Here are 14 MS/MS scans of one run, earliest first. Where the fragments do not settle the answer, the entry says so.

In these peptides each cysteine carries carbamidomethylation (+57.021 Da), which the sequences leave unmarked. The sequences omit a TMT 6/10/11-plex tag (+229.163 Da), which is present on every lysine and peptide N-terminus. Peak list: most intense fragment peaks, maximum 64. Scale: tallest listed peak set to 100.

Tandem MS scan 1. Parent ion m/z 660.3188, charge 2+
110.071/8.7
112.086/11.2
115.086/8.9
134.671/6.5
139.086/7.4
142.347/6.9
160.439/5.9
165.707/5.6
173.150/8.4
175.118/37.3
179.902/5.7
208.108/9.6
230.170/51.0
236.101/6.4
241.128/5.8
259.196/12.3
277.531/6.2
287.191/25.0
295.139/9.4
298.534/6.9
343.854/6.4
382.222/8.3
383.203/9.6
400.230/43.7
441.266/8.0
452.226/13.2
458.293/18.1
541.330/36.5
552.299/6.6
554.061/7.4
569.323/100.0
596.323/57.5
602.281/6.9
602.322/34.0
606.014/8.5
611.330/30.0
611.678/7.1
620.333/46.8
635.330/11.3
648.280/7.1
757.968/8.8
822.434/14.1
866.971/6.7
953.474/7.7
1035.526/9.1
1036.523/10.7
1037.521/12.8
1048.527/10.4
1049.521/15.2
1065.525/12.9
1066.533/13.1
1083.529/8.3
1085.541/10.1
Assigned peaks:
- immonium R-17, 112.09
- y1, 175.12
- whole tag, 230.17
- a1, 259.20
- b1, 287.19
- y3-18, 382.22
- y3-17, 383.20
- y3, 400.23
- b3, 441.27
- a4, 541.33
- b4-17, 552.30
- b4, 569.32
- prec-98^2, 611.33
- b7-98, 822.43
What it could be:
- GPGQPSS[+79.9663]PQR (prob. 0.90)
- GPGQPS[+79.9663]SPQR (prob. 0.10)
The peaks do not settle the modification site.
PTMs: phosphorylation on S7
Calculated monoisotopic mass: 1318.6234 Da
Source protein: CD2 antigen cytoplasmic tail-binding protein 2 (CD2BP2, O95400)
Stretches of unproven order: P2-G3, P5-S7, P8-Q9

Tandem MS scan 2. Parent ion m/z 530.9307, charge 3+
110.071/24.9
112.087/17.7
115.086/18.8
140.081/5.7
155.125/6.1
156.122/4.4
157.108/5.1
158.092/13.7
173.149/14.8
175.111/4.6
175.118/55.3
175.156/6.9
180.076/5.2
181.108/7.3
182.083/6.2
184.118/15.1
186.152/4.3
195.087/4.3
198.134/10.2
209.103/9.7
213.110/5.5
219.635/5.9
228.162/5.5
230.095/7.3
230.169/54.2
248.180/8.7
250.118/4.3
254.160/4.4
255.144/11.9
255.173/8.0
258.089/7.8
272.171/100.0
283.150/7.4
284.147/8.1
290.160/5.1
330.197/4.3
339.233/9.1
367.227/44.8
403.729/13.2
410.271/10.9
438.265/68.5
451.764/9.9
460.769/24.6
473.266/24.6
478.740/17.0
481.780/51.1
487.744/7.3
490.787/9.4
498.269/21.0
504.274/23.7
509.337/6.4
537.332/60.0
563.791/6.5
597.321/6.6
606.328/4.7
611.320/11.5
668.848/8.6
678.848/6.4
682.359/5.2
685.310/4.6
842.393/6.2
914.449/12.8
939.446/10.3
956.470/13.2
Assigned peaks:
- immonium H, 110.07
- immonium R-17, 112.09
- y1-18, 157.11
- y1-17, 158.09
- y1, 175.12
- b1^2, 184.12
- b2^2, 219.64
- internal PC-28, 230.10
- whole tag, 230.17
- y2-18, 254.16
- y2-17, 255.14
- internal PC, 258.09
- y2, 272.17
- a1, 339.23
- b1, 367.23
- a2, 410.27
- b2, 438.27
- y8-98^2, 478.74
- prec-98^3, 498.27
- a3, 509.34
- b3, 537.33
- y10-98^2, 563.79
- b9-98^2, 611.32
- y8-98, 956.47
What it could be:
- HAVPCTTRS[+79.9663]PR (prob. 0.90)
PTMs: phosphorylation on S9
Calculated monoisotopic mass: 1589.7701 Da
Source protein: Membrane-associated guanylate kinase, WW and PDZ domain-containing protein 1 (MAGI1, Q96QZ7)
Stretches of unproven order: P4-S9

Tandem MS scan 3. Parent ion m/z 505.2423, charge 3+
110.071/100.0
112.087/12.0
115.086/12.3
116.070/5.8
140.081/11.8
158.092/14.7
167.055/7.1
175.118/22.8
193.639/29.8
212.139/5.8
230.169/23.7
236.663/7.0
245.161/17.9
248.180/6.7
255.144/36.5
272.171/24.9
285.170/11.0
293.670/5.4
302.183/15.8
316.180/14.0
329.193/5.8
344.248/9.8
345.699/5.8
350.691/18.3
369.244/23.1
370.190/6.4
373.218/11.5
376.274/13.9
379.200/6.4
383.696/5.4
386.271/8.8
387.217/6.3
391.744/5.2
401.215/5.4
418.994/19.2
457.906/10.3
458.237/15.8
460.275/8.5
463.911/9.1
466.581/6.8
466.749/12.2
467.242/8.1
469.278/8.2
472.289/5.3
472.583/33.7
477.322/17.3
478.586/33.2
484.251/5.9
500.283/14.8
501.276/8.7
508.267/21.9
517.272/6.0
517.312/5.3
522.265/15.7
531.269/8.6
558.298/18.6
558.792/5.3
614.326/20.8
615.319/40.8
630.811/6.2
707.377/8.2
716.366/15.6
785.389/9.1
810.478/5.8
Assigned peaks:
- immonium R-17, 112.09
- y1-17, 158.09
- y1, 175.12
- b1^2, 193.64
- whole tag, 230.17
- y2-17, 255.14
- y2, 272.17
- b3^2, 316.18
- b4-98^2, 350.69
- y3, 373.22
- b1, 386.27
- b5-98^2, 401.22
- b7-98^2, 458.24
- prec-98^3, 472.58
- y4-17, 484.25
- b2-17, 500.28
- y4, 501.28
- b2, 517.31
- b8-98^2, 522.27
- y5, 558.30
- b3-17, 614.33
- y6, 615.32
- y7, 716.37
- y8-98, 785.39
What it could be:
- RMNS[+79.9663]TGGQTPR (prob. 0.99)
PTMs: phosphorylation on S4
Calculated monoisotopic mass: 1512.7071 Da
Source protein: Protein IWS1 homolog (IWS1, Q96ST2)
Stretches of unproven order: none

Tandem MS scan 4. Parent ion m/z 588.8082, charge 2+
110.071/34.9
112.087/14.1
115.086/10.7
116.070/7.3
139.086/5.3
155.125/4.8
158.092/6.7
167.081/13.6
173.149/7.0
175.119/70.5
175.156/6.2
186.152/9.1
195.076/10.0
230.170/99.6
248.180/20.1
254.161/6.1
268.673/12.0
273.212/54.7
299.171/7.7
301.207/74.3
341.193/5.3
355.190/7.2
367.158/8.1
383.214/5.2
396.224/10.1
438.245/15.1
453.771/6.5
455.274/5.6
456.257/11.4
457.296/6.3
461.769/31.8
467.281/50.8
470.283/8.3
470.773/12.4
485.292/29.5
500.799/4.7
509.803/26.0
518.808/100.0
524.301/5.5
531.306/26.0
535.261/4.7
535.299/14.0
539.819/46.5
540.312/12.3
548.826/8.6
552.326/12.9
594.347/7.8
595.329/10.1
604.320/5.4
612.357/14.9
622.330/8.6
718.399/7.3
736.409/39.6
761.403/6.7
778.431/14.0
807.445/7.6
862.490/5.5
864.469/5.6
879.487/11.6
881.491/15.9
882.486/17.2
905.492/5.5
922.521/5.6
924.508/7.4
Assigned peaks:
- immonium R-17, 112.09
- y1-17, 158.09
- y1, 175.12
- whole tag, 230.17
- a1, 273.21
- b1, 301.21
- y6-98^2, 341.19
- internal PPSR, 438.25
- b3-98, 467.28
- prec-98^2, 539.82
- y5-18, 594.35
- y5-17, 595.33
- y5, 612.36
- y7-98, 778.43
What it could be:
- APS[+79.9663]PPSRR (prob. 0.90)
- APSPPS[+79.9663]RR (prob. 0.05)
The peaks do not settle the modification site.
PTMs: phosphorylation on S3
Calculated monoisotopic mass: 1175.6015 Da
Source protein: G protein-regulated inducer of neurite outgrowth 1 (GPRIN1, Q7Z2K8)
Stretches of unproven order: P2-S3, P4-R7

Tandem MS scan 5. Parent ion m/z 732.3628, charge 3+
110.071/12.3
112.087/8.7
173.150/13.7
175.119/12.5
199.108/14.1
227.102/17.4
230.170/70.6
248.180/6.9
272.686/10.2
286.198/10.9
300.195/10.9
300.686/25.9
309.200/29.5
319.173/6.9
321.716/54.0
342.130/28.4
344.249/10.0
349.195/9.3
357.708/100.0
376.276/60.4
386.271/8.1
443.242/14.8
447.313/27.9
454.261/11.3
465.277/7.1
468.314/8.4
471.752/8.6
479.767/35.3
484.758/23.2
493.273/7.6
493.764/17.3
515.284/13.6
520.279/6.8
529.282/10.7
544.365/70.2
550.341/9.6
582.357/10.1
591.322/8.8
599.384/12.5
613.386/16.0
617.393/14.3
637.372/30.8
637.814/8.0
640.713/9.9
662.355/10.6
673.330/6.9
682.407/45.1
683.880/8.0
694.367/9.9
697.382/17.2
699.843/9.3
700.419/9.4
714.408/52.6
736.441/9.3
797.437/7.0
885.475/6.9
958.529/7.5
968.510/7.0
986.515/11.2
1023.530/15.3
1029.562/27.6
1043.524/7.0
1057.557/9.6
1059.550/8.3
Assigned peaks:
- immonium R-17, 112.09
- whole tag, 230.17
- y3^2, 272.69
- b3^2, 300.20
- internal PED, 342.13
- y1, 376.28
- b1, 386.27
- y2, 447.31
- b2-17, 468.31
- b7-17^2, 484.76
- b7^2, 493.27
- b8-17^2, 520.28
- y3, 544.37
- b3-17, 582.36
- b3, 599.38
- y4-98, 613.39
- y5-98, 700.42
- b7-17, 968.51
What it could be:
- RVNNGNTAPEDSS[+79.9663]PAK (prob. 0.80)
- RVNNGNTAPEDS[+79.9663]SPAK (prob. 0.10)
The peaks do not settle the modification site.
Source protein: Poly [ADP-ribose] polymerase 2 (PARP2, Q9UGN5)

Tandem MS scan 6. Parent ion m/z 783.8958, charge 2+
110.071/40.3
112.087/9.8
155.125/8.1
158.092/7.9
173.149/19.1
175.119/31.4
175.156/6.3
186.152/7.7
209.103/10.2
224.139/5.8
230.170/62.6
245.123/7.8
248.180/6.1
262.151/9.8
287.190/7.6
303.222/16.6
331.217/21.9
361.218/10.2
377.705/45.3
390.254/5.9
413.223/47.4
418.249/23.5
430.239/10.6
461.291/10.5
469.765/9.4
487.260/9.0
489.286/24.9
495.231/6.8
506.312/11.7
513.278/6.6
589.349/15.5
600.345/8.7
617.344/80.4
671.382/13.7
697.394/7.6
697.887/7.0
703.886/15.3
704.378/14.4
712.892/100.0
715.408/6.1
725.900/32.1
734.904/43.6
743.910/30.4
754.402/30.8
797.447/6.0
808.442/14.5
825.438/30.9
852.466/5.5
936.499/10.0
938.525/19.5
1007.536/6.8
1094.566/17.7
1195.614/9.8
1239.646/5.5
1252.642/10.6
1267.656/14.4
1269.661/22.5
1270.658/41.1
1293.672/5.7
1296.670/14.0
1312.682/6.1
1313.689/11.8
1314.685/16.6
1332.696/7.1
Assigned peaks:
- immonium H, 110.07
- immonium R-17, 112.09
- y1-17, 158.09
- y1, 175.12
- internal HA, 209.10
- whole tag, 230.17
- y2-17, 245.12
- y2, 262.15
- a1, 303.22
- b1, 331.22
- y3, 361.22
- a2, 390.25
- b6^2, 413.22
- b2, 418.25
- y4-98, 430.24
- a3, 461.29
- b7^2, 469.77
- b3, 489.29
- a4, 589.35
- b4, 617.34
- y7-98, 715.41
- prec-98^2, 734.90
- b5, 754.40
- a6, 797.45
- b6, 825.44
- y8-98, 852.47
- b7, 938.53
What it could be:
- TSAQHALTS[+79.9663]VSR (prob. 0.95)
PTMs: phosphorylation on S9
Calculated monoisotopic mass: 1565.7766 Da
Source protein: C-X-C chemokine receptor type 4 (CXCR4, P61073)
Stretches of unproven order: T8-S9

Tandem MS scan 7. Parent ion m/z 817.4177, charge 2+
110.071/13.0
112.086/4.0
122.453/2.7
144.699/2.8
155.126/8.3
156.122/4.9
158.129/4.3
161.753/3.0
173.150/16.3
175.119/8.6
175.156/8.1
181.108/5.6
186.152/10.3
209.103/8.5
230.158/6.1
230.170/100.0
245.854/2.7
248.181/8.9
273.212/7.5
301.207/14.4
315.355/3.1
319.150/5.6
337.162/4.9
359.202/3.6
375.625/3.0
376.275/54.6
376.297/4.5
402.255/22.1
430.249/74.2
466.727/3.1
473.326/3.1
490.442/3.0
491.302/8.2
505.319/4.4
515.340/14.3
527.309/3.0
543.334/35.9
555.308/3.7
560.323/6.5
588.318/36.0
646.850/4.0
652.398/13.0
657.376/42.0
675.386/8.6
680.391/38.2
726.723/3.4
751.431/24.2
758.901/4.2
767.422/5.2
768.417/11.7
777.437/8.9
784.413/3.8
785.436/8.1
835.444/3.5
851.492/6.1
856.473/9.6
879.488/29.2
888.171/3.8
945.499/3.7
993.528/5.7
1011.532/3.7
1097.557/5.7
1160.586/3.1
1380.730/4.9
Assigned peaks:
- immonium H, 110.07
- internal HA-28, 181.11
- internal HA, 209.10
- whole tag, 230.17
- a1, 273.21
- b1, 301.21
- internal HAQ, 337.16
- y1, 376.28
- a2, 402.26
- b2, 430.25
- y2, 491.30
- a3, 515.34
- b3, 543.33
- y3-98, 560.32
- a4, 652.40
- y4-98, 657.38
- b4, 680.39
- b5, 751.43
- y5-98, 785.44
- a6, 851.49
- y6-98, 856.47
- b6, 879.49
- y7-98, 993.53
- b9-98, 1160.59
What it could be:
- AEIHAQPS[+79.9663]DK (prob. 0.99)
PTMs: phosphorylation on S8
Calculated monoisotopic mass: 1632.8278 Da
Stretches of unproven order: P7-S8

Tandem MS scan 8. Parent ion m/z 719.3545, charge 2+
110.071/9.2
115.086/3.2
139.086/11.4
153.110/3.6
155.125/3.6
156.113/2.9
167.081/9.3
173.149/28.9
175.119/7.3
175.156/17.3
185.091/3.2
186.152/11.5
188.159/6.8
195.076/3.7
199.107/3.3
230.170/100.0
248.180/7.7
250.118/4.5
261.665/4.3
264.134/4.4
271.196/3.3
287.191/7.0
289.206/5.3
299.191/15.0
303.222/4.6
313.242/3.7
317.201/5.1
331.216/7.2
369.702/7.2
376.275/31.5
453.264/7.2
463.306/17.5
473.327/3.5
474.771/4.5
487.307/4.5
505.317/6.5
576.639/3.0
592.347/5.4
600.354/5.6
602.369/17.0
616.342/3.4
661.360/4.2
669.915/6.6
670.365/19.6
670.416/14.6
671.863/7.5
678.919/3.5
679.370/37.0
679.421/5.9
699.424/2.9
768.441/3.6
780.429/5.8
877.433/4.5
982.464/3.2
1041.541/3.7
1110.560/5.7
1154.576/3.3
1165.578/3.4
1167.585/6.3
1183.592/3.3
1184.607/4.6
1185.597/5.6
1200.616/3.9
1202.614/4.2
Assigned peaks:
- whole tag, 230.17
- y1, 376.28
- y2, 463.31
- y3, 592.35
- prec-98^2, 670.37
- y5, 780.43
- b6-98, 877.43
- y7, 1041.54
What it could be:
- S[+79.9663]FNTSESK (prob. 0.95)
PTMs: phosphorylation on S1
Calculated monoisotopic mass: 1436.6954 Da
Source protein: Ribosomal protein S6 kinase delta-1 (RPS6KC1, Q96S38)
Stretches of unproven order: F2-N3, T4-S5

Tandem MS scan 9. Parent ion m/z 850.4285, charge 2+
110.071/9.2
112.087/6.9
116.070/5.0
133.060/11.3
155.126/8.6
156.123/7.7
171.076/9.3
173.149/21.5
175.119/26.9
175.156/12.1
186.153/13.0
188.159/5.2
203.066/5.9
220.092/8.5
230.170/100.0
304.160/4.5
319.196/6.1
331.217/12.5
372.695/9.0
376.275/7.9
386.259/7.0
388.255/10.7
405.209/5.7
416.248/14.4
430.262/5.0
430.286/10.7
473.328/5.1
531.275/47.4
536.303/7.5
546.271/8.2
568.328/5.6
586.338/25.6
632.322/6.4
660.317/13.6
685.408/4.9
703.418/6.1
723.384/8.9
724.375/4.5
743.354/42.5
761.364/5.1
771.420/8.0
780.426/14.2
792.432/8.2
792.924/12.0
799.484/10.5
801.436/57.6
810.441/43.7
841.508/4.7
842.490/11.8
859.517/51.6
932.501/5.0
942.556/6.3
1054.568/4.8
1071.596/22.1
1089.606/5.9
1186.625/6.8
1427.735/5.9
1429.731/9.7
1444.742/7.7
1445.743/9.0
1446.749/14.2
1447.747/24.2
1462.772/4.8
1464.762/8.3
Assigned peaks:
- immonium R-17, 112.09
- y1, 175.12
- whole tag, 230.17
- y2, 304.16
- a1, 388.26
- y3, 405.21
- b1, 416.25
- y5^2, 430.26
- b2, 531.28
- y7-98^2, 536.30
- a3, 632.32
- b3, 660.32
- internal PKTE, 685.41
- b4-98, 743.35
- prec-98^2, 801.44
- y5-18, 841.51
- y5-17, 842.49
- y5, 859.52
- y6-98, 942.56
- y7-98, 1071.60
- y8-98, 1186.63
What it could be:
- WDET[+79.9663]PKTER (prob. 0.99)
PTMs: phosphorylation on T4
Calculated monoisotopic mass: 1698.8384 Da
Source protein: Splicing factor 3B subunit 1 (SF3B1, O75533)
Stretches of unproven order: P5-K6

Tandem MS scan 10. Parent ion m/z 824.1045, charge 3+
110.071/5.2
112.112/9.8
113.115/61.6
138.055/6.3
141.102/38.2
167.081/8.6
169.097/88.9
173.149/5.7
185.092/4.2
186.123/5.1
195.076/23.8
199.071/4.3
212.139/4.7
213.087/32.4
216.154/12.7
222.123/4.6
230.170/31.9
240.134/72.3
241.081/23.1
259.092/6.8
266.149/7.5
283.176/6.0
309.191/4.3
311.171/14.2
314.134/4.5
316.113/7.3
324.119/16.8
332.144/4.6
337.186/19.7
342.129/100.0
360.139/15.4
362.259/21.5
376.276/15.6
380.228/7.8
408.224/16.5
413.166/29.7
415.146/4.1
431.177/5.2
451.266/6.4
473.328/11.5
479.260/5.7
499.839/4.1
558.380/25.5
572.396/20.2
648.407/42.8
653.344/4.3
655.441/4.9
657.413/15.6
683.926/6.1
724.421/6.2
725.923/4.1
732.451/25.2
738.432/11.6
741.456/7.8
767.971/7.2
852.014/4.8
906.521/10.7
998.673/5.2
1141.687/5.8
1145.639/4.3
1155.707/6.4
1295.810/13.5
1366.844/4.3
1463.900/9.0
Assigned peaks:
- whole tag, 230.17
- y1, 376.28
- y2, 473.33
- y8^2, 648.41
- y9^2, 683.93
- y8, 1295.81
- y9, 1366.84
What it could be:
- ADS[+79.9663]T[+79.9663]VQLAPSPPKSPK (prob. 0.90)
PTMs: phosphorylation on S3 and phosphorylation on T4
Calculated monoisotopic mass: 2469.2890 Da
Source protein: Protein piccolo (PCLO, Q9Y6V0)
Stretches of unproven order: A1-L7, P9-S14

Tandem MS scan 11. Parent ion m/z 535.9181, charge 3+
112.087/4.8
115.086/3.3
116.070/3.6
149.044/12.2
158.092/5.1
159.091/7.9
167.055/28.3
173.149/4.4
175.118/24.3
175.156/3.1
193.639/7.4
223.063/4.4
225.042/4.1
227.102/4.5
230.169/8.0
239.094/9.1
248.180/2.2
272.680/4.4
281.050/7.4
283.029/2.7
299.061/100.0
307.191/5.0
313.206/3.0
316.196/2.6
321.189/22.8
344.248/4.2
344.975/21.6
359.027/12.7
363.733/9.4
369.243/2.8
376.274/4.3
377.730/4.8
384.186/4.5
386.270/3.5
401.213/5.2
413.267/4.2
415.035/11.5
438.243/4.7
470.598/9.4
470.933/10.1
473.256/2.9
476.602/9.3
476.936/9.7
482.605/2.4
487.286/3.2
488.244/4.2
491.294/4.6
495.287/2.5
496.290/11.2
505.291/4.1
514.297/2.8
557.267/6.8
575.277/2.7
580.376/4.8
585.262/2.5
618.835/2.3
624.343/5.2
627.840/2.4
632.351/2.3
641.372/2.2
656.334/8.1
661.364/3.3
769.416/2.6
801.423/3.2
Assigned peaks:
- immonium R-17, 112.09
- y1-17, 158.09
- immonium W, 159.09
- y1, 175.12
- b1^2, 193.64
- whole tag, 230.17
- b3-98^2, 321.19
- b4-98^2, 377.73
- y3-17, 384.19
- b1, 386.27
- y3, 401.21
- y4, 488.24
- y5-98, 557.27
- b3-98, 641.37
- y6-98, 656.33
- y7-98, 769.42
What it could be:
- RWS[+79.9663]IVS[+79.9663]SPER (prob. 0.80)
- RWS[+79.9663]IVSS[+79.9663]PER (prob. 0.15)
The peaks do not settle the modification site.
Source protein: Tyrosine-protein phosphatase non-receptor type 13 (PTPN13, Q12923)

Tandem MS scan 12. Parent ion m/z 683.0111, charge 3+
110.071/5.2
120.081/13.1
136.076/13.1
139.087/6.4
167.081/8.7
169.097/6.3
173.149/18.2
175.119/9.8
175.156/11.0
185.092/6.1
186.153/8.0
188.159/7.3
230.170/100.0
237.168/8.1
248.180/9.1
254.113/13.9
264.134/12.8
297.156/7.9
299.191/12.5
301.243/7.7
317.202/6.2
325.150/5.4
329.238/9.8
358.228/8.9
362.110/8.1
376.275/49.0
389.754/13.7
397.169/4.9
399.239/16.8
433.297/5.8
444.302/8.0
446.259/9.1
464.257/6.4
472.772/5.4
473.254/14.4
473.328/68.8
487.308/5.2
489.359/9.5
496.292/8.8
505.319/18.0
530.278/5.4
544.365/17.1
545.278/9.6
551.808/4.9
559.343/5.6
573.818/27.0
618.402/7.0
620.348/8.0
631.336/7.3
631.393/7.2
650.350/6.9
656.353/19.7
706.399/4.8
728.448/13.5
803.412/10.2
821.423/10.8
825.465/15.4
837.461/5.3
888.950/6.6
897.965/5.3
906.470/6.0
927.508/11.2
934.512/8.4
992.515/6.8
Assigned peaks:
- immonium F, 120.08
- whole tag, 230.17
- y1, 376.28
- b1, 397.17
- b2-98, 446.26
- y6-17^2, 464.26
- y6^2, 472.77
- y2-18, 487.31
- y2, 505.32
- b3-98, 559.34
- y8^2, 573.82
- y3, 620.35
- y9^2, 631.34
- prec-98^3, 650.35
- b5-98, 803.41
- y6-17, 927.51
What it could be:
- S[+79.9663]FLEDTTPARDEK (prob. 0.95)
PTMs: phosphorylation on S1
Calculated monoisotopic mass: 2046.0076 Da
Source protein: Rab-like protein 6 (RABL6, Q3YEC7)
Stretches of unproven order: F2-E4, P8-R10

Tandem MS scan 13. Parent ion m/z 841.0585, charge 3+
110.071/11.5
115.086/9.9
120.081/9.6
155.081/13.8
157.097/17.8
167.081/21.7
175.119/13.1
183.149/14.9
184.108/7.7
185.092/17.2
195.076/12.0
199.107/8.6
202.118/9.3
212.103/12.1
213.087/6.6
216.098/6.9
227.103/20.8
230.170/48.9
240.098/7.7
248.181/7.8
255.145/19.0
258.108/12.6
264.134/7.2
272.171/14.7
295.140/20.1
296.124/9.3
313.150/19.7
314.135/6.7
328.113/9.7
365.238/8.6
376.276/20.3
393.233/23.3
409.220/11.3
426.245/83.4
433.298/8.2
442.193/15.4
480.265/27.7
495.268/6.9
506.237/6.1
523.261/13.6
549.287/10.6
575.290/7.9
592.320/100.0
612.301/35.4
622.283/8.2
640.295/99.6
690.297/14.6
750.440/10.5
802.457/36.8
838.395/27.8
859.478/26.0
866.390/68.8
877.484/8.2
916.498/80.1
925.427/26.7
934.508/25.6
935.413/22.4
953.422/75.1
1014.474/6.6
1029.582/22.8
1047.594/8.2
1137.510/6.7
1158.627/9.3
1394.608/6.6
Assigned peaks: nothing assigned
What it could be: no confident match

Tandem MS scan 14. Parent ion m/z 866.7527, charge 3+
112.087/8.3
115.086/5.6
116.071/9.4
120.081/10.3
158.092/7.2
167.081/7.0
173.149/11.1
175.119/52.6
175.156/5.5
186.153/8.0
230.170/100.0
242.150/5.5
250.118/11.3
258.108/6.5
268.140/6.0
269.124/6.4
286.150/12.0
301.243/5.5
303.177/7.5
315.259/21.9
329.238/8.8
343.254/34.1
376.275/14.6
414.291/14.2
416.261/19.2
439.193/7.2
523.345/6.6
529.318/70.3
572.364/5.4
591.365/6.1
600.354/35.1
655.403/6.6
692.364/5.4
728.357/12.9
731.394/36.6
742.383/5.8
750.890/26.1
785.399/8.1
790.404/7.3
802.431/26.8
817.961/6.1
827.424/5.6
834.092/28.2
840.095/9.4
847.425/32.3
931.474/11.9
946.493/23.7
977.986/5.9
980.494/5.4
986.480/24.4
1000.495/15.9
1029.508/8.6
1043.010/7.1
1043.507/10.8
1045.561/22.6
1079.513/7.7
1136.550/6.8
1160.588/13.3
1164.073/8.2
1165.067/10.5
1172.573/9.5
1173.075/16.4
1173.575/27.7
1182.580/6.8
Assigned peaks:
- immonium R-17, 112.09
- y1-17, 158.09
- y1, 175.12
- whole tag, 230.17
- internal LQ, 242.15
- internal ADA, 258.11
- y2-17, 286.15
- y2, 303.18
- a1, 315.26
- b1, 343.25
- b2, 414.29
- y3, 416.26
- b3, 529.32
- b4, 600.35
- b12-98^2, 728.36
- b5, 731.39
- y14-17^2, 742.38
- y14^2, 750.89
- y15-98^2, 785.40
- y7, 790.40
- b6, 802.43
- b14-98^2, 827.42
- prec-98^3, 834.09
- y8, 847.43
- b7, 931.47
- y9, 946.49
- y19-98^2, 986.48
- b8-98, 1000.50
- b19-98^2, 1043.01
- b19-98^2+i, 1043.51
- y10, 1045.56
- y21-98^2, 1079.51
- y11, 1160.59
What it could be:
- LADAMAES[+79.9663]PSRDVVGSGTELQR (prob. 0.98)
PTMs: phosphorylation on S8
Calculated monoisotopic mass: 2597.2359 Da
Source protein: BCAS3 microtubule associated cell migration factor (BCAS3, Q9H6U6)
Stretches of unproven order: P9-R11, S16-E19

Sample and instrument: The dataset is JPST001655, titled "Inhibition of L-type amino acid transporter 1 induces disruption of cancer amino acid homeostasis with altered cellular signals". The biological source of the sample is Homo sapiens. Proteins were subjected to digestion with trypsin. Instrument of acquisition: Q Exactive.